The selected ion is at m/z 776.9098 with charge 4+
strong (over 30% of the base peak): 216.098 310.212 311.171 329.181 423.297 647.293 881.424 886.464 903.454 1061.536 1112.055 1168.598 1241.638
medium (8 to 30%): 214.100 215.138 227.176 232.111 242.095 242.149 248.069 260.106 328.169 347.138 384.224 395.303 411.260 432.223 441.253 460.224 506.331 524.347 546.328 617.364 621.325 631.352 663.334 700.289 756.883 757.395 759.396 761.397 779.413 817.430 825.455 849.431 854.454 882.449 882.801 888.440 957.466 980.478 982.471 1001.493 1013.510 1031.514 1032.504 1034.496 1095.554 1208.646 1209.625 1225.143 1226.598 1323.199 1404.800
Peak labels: y3^2+ +C[+57.0215]QR at 232.111, y5 +PS at 647.293, y7 +KQ at 903.454, y8 +Q at 1031.514, y10 +PL at 1241.638, y10^2+ at 621.325, y12^2+ +RD at 756.883, y17^2+ at 1061.536, y18^2+ +T at 1112.055, y19^2+ +L at 1168.598, y19^3+ at 779.413, y20^2+ +I at 1225.143, y22^2+ +PV at 1323.199, b3 +ISQ at 329.181, b4 +M at 460.224, y8-H2O at 1013.510, b3-H2O at 311.171, int(LT) at 215.138, int(SQ) at 216.098, int(IL) at 227.176, int(LQ) at 242.149, int(SC[+57.0215]) at 248.069, int(QM) at 260.106, int(PVI) at 310.212, int(MPV) at 328.169, int(SQM) at 347.138, int(PVIL) at 423.297, int(MPVI) at 441.253, int(PVILT) at 524.347
Rank 1: ISQMPVILTPLHFDRDPLQKQPSC[+57.0215]QR
P(correct): 90%
Other contenders: -
Elemental formula: C136H222N40O39S2 | Calculated mass: 3103.6059 Da | Explained intensity: 66% | Backbone bonds with an ion: 12 of 25 | Source protein: GMP synthase [glutamine-hydrolyzing] (GMPS, P49915) | Organism: Homo sapiens | Measured neutral mass: 3103.610 Da | Residues the ladder does not order: I1-Q3, P5-V6, P10-D14, R15-D16, P17-L18, K20-Q21, P22-S23, C24-R26

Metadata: Taxon: Homo sapiens. Sample conditions: material: cultured cells; fraction: HILIC fraction 14. Peptides were produced with trypsin as the protease. Tandem mass spectra were obtained by HCD.